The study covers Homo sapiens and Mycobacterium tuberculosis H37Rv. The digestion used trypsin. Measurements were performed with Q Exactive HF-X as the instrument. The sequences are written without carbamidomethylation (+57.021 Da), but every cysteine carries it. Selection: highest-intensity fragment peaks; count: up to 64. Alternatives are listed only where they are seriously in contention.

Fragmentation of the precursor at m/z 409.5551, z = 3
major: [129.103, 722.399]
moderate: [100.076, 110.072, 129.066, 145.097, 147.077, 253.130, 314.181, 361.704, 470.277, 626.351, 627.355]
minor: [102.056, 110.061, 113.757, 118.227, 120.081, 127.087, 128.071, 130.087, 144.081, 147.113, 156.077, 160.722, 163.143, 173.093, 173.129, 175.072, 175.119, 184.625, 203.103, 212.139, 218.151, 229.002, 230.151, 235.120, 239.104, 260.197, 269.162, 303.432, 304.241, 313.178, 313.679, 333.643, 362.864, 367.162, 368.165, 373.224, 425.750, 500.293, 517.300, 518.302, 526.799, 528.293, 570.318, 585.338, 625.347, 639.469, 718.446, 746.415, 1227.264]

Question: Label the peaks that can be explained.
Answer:
m/z 156.077: y1 +H
m/z 253.130: y2 +P
m/z 528.293: y4 +FK
m/z 625.347: y5 +P
m/z 313.178: y5++
m/z 722.399: y6 +P
m/z 361.704: y6++
m/z 425.750: y7++ +K
m/z 526.799: y9++ +TT
m/z 570.318: y10++ +S
m/z 175.072: b2 +SS
m/z 235.120: y2-H2O
m/z 147.077: a2
m/z 373.224: int(PFK)
m/z 470.277: int(KPPF)
m/z 110.072: H immonium
m/z 120.081: F immonium

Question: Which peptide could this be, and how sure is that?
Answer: SSTTKPPFKPH
Conf.: 0.99
Runners-up: none in contention

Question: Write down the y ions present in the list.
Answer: y1, y2, y4, y5, y6, y7, y9 and y10.

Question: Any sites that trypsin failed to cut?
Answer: None were missed.

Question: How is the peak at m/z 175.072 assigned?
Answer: mz=175.072; ion=b2; description=the first 2 residues (SS), charge 1+